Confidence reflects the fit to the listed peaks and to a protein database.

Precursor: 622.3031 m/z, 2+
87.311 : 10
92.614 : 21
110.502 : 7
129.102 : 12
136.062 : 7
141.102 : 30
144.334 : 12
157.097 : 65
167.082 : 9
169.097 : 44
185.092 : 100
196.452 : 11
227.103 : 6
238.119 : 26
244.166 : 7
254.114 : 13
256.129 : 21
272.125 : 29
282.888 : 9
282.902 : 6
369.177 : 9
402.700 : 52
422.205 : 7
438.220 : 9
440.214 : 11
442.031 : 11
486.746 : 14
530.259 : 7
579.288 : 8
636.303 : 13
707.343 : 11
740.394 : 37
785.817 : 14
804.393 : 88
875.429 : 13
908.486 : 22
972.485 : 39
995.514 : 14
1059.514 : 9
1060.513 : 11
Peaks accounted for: 244.17 y2 | 579.29 y5 | 636.30 y6 | 707.34 y7 | 804.39 y8 | 402.70 y8++ | 875.43 y9 | 438.22 y9++ | 972.49 y10 | 486.75 y10++ | 1059.51 y11 | 530.26 y11++ | 185.09 b2 | 272.13 b3 | 369.18 b4 | 440.21 b5 | 129.10 y1-H2O | 740.39 y8-CH4SO | 908.49 y10-CH4SO | 995.51 y11-CH4SO | 167.08 b2-H2O | 254.11 b3-H2O | 422.21 b5-H2O | 157.10 a2 | 141.10 int. PA-CO | 169.10 int. PA | 238.12 int. SPA-H2O | 256.13 int. SPA | 1060.51 y11 13C
Ranking:
* SPSPAPAGTM(ox)SPK (0.99)
Modifications: oxidation on M10
Molecular formula: C52H86N14O19S
Monoisotopic mass: 1242.5914 Da
Error: +0.2 ppm
Share of listed intensity explained: 86%
Bonds covered: 8 of 12
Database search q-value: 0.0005
Measured neutral mass: 1242.592 Da
Order not fixed by the main ion series: S1-P2, T9-S11, P12-K13

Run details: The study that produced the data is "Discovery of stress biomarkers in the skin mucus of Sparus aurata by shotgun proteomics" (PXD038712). The sample was obtained from Sparus aurata. The sample: material: skin mucus; treatment: hypoxia. The digest was prepared with trypsin. Acquisition instrument: Q Exactive.